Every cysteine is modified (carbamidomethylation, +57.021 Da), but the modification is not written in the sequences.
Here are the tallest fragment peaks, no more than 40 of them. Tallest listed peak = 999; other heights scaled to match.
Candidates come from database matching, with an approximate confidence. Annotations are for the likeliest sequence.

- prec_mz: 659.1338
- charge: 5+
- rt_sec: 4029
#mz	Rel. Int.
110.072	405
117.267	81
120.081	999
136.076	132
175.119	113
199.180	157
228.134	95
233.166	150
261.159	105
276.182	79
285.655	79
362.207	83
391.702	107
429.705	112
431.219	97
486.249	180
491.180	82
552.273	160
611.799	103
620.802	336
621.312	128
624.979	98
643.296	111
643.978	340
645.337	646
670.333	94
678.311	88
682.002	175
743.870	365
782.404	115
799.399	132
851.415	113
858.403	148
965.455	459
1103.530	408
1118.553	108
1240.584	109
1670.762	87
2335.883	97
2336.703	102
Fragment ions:
110.072: imm(H)
120.081: imm(F)
136.076: imm(Y)
175.119: y1
228.134: internal-LGG
233.166: internal-LF-CO
261.159: internal-LF
362.207: internal-TLF
391.702: y6 2+
491.180: b4-NH3
552.273: y9 2+
611.799: y10-H2O 2+
620.802: y10 2+
624.979: y16 3+
643.978: y17 3+
645.337: y5
670.333: y11 2+
678.311: b6
743.870: y12 2+
782.404: y6
799.399: y13-NH3 2+
851.415: y14 2+
858.403: b8-H2O
965.455: y17 2+
1103.530: y9
1118.553: b10-H2O
1240.584: y10
Putative peptide: QESYLGPTLFLLGGNSQFVHPSHHPEIMR
Estimated probability: 90%
Alternative assignments: none close
Modifications: none | Formula: C149H223N41O42S | Monoisotopic mass: 3290.6295 Da | Error: +0.9 ppm | Explained intensity: 80% | Bond coverage: 11 of 28 | Protein: sn-1-specific diacylglycerol lipase ABHD11 (ABHD11, Q8NFV4) | Observed mass: 3290.633 Da | Stretches of unproven order: Q1-G6, P7-L12, G14-N15, S16-Q17, P21-H23, P25-M28

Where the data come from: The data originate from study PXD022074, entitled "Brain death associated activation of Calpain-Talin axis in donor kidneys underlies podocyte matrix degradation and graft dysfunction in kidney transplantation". The sample is from Homo sapiens. Sample details: run type: fraction series; material: kidney cortex biopsy, pooled; fraction: gel slice 18. The peptides result from digestion with trypsin. These spectra were measured on Q Exactive HF.